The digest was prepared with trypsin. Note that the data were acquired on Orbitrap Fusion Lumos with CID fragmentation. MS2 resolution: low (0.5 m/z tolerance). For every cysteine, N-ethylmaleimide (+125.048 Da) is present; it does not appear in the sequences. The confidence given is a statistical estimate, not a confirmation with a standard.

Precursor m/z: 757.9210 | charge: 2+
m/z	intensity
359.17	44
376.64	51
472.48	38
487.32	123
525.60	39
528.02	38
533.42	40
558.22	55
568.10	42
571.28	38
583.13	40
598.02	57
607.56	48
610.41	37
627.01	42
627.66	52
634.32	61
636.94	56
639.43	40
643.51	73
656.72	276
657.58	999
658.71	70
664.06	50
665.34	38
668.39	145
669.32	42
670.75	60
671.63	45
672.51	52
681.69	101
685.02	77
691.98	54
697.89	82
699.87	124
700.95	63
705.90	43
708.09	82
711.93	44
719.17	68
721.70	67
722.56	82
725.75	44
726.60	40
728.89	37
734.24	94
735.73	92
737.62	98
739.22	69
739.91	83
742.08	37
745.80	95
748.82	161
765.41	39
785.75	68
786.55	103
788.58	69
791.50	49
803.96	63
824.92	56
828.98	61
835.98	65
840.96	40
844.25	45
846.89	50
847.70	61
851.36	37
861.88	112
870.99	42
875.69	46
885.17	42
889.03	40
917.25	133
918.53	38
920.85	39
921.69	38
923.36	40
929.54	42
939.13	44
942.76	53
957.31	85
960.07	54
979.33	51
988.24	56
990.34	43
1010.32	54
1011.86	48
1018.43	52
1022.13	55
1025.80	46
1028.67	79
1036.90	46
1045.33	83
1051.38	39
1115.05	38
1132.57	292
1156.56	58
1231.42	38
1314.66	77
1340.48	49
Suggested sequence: LGIVSQMDLAQAIR
P(correct): 99%
Lower-ranked matches: none found
Mods: none; Formula: C65H115N19O20S; Calculated mass: 1513.8286 Da; Backbone bonds with an ion: 7 of 13; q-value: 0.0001; Observed mass: 1513.827 Da; Residues whose order the peaks leave open: L1-V4, D8-L9, A12-R14
Ions assigned: 1132.57 = y10, 748.82 = p-H2O²⁺, 917.25 = y8, 487.32 = y4, 786.55 = y7, 957.31 = b9, 1045.33 = y9, 1156.56 = b11, 359.17 = y3